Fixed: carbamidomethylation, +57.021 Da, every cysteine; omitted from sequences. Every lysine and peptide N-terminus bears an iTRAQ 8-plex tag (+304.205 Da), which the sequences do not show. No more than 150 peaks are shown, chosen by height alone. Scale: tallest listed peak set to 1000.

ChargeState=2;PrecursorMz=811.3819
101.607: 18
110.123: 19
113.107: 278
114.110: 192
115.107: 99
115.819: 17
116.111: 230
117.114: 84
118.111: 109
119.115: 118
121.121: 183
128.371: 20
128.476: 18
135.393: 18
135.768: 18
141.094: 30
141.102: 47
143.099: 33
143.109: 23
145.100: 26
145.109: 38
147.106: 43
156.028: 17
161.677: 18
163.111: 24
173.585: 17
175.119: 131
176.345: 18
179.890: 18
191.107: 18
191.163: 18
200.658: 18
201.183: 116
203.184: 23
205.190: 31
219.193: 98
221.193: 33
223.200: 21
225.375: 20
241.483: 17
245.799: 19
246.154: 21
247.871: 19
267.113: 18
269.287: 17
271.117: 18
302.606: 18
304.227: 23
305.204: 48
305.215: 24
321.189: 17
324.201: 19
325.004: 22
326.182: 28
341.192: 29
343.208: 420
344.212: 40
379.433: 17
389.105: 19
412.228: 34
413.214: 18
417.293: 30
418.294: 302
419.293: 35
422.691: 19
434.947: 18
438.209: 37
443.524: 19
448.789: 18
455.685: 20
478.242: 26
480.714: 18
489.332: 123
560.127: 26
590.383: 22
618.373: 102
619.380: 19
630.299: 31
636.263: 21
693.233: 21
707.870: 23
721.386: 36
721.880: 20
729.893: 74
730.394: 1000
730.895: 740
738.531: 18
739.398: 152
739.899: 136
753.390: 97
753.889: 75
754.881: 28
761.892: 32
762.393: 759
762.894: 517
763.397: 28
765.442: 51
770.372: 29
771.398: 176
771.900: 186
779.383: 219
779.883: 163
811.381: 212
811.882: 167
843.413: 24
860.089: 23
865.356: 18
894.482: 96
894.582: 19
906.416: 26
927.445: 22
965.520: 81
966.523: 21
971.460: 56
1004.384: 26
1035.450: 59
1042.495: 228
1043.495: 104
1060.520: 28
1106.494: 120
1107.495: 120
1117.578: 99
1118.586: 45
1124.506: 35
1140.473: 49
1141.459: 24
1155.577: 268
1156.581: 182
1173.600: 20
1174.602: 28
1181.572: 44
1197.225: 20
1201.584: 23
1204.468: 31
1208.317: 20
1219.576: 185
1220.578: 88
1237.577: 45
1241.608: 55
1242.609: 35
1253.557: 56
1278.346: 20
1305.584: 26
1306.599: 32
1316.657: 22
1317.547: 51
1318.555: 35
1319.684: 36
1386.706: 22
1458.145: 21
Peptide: LAEFEAM(+15.99)S(+79.97)PAR
Assignment confidence: 99%
Modifications: oxidation on M7 and phosphorylation on S8 | Monoisotopic mass: 1620.7526 Da | Intensity explained: 46% | Observed mass: 1620.749 Da | Order not fixed by the main ion series: M7-S8
Matched peaks: 175.119 -> y(1) | 246.154 -> y(2) | 343.208 -> y(3) | 1004.384 -> y(8) | 1204.468 -> y(10) | 418.294 -> b(1) | 489.332 -> b(2) | 618.373 -> b(3) | 765.442 -> b(4) | 894.482 -> b(5) | 965.520 -> b(6) | 326.182 -> y(3)-NH3 | 412.228 -> y(4)-H3PO4 | 630.299 -> y(6)-H3PO4 | 906.416 -> y(8)-H3PO4 | 1035.450 -> y(9)-H3PO4 | 1106.494 -> y(10)-H3PO4 | 1140.473 -> y(10)-CH4SO | 1181.572 -> b(8)-H3PO4 | 590.383 -> a(3) | 762.393 -> p-H3PO4²⁺ | 779.383 -> p-CH4SO²⁺ | 811.381 -> p²⁺ | 305.215 -> whole tag | 113.107 -> reporter ion | 114.110 -> reporter ion | 115.107 -> reporter ion | 116.111 -> reporter ion | 117.114 -> reporter ion | 118.111 -> reporter ion | 119.115 -> reporter ion | 121.121 -> reporter ion | 344.212 -> y(3) M+1 | 419.293 -> b(1) M+1 | 619.380 -> b(3) M+1 | 762.894 -> p-H3PO4²⁺ M+1 | 763.397 -> p-H3PO4²⁺ M+2 | 779.883 -> p-CH4SO²⁺ M+1 | 811.882 -> p²⁺ M+1 | 966.523 -> b(6) M+1 | 1107.495 -> y(10)-H3PO4 M+1 | 1141.459 -> y(10)-CH4SO M+1

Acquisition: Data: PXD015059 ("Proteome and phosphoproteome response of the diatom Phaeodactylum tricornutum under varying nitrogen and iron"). Species: Phaeodactylum tricornutum. Conditions of this sample: material: cells; fraction: fraction 1. Instrument for these spectra: LTQ Orbitrap Velos.